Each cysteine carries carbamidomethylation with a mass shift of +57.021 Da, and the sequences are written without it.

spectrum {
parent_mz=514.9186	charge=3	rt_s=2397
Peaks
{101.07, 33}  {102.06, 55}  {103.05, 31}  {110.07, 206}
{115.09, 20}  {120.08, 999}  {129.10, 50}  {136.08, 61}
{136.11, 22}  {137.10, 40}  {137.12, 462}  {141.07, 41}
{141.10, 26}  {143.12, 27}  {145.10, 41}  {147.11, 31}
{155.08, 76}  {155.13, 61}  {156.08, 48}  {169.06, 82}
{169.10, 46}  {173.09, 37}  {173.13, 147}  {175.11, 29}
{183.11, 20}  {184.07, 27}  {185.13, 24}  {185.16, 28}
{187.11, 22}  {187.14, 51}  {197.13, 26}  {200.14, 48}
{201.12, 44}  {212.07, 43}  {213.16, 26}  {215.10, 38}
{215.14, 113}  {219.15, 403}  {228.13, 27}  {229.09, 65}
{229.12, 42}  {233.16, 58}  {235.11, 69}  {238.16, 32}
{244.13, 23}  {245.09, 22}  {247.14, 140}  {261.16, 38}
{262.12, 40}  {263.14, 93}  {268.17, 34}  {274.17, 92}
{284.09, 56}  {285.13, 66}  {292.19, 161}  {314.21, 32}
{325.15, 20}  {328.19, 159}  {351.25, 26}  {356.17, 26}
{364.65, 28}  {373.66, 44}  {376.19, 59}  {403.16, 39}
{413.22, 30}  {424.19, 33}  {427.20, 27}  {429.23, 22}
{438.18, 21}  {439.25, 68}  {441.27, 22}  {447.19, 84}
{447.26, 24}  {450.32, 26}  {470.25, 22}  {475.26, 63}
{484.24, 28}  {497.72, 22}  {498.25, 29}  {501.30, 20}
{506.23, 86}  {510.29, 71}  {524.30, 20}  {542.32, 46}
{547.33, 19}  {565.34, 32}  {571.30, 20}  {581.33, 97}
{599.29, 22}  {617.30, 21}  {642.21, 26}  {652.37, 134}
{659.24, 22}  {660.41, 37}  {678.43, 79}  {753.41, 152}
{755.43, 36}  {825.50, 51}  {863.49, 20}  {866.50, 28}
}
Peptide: EGDFNNLTAAAFHK(+8)
Reliability: confident
Mods: a heavy SILAC label on K14; Precursor error: -0.9 ppm; Matched intensity: 42%; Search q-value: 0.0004; Protein's organism: Homo sapiens; Neutral mass: 1541.734 Da; Stretches of unproven order: E1-N6
Interpreted peaks: y1 at 155.13, y2 at 292.19, y3 at 439.25, y4 at 510.29, y5 at 581.33, y6 at 652.37, y7 at 753.41, y8 at 866.50, y1-18 at 137.12, y2-18 at 274.17, b2-18 at 169.06, b3-18 at 284.09, b6-18 at 659.24, a1 at 102.06, internal-TAA at 244.13, internal-AFH at 356.17, imm H at 110.07, imm F at 120.08

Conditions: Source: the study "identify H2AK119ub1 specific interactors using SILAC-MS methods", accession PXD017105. The sample comes from Homo sapiens. Conditions of this sample: strain: HEK293T; material: nuclear extract pull-down; extract: mononucleosome pull-down, in-gel digest; bait: H2AK119ub1 mononucleosome and unmodified H2A mononucleosome mixed. Digestion enzyme: trypsin. The fragmentation method was HCD, and the measurements were made on Q Exactive.